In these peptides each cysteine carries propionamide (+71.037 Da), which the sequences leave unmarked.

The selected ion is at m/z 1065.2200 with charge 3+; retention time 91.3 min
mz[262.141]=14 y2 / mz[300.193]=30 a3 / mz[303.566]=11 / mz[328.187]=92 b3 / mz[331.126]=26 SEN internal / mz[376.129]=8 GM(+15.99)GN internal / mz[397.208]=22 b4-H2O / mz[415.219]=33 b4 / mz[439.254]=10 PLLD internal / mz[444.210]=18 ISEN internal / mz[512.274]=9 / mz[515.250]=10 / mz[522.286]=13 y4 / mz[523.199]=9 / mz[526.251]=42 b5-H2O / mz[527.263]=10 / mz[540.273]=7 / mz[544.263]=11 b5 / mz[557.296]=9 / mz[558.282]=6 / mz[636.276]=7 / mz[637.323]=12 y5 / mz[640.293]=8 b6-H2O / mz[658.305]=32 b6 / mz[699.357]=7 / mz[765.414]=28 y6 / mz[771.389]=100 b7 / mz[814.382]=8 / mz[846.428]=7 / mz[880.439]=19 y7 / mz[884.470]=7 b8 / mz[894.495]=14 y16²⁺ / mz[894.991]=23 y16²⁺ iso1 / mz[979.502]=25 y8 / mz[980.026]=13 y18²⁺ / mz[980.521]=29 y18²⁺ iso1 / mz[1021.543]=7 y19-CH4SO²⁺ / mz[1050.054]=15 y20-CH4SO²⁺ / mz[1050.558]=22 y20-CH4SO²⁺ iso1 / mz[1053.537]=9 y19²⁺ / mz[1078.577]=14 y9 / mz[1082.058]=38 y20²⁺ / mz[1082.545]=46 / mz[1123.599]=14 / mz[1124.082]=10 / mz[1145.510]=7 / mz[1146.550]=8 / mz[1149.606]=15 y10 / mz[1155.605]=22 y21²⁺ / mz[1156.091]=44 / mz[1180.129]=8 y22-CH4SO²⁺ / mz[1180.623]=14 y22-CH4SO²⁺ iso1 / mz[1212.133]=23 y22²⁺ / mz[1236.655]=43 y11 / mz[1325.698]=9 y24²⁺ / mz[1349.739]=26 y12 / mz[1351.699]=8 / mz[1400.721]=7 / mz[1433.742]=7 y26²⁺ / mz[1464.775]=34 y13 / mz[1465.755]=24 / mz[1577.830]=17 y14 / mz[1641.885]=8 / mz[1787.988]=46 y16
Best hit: (+42.01)-TAISENILFGM(+15.99)GNPLLDISAVVDKDFLDK
Est. probability: 99%
Other contenders: n/a
Modified residues: acetylation on the N-terminus and oxidation on M11; Formula: C143H229N33O47S; Error: +3.7 ppm; Matched intensity: 78%; Bonds covered: 22 of 28; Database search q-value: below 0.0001; Source protein: Adenosine kinase (ADK, A0AAA9TAD8); Species: Bos taurus; Observed mass: 3192.638 Da

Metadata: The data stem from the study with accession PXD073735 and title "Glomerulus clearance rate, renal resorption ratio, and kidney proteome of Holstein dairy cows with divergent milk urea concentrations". The sample derives from Bos taurus. Sample details: strain: German Holstein; material: kidney cortex and medulla; medium: total mixed ration, 15% crude protein. Protease for the digest: trypsin. Instrument: Q Exactive HF.